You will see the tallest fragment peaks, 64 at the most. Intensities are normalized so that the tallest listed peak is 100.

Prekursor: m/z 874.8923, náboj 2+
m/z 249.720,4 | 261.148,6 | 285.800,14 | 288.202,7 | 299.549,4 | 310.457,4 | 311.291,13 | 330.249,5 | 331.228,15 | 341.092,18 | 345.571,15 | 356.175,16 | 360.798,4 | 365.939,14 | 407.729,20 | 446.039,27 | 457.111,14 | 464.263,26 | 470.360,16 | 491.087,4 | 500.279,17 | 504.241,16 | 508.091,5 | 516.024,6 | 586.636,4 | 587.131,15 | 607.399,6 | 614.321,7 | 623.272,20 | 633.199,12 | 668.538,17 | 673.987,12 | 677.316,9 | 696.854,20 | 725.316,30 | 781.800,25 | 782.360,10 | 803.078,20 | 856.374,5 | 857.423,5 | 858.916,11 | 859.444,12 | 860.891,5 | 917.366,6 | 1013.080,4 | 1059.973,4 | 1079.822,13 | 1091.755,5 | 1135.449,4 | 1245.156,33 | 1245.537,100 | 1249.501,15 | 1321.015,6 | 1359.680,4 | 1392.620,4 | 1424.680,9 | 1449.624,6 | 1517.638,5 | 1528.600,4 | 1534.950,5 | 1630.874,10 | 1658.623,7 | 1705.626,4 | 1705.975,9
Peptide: DAIGFPEM[Oxidation]EENPDLR (high)
Formula: C74H113N19O28S
Theoretical neutral mass: 1747.7723 Da
Share of listed intensity explained: 28%
Cleavages seen: 5 of 14
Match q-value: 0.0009
From protein: DUF4789 domain-containing protein (101745936, A0A8R2AJP8)
Location: 25-39
Organism: Bombyx mori
Precursor neutral mass: 1747.770 Da
Stretches of unproven order: D1-I3, G4-F5, P6-E10, P12-D13, L14-R15
Peaks accounted for:
  288.202 y2
  500.279 y4
  614.321 y5
  1245.537 y10
  623.272 y10 2+
  1449.624 y12
  725.316 y12 2+
  504.241 b5
  1135.449 b10
  1249.501 b11

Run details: The sample analysed here came from Bombyx mori. For digestion, trypsin was used. Data acquired on LTQ Orbitrap.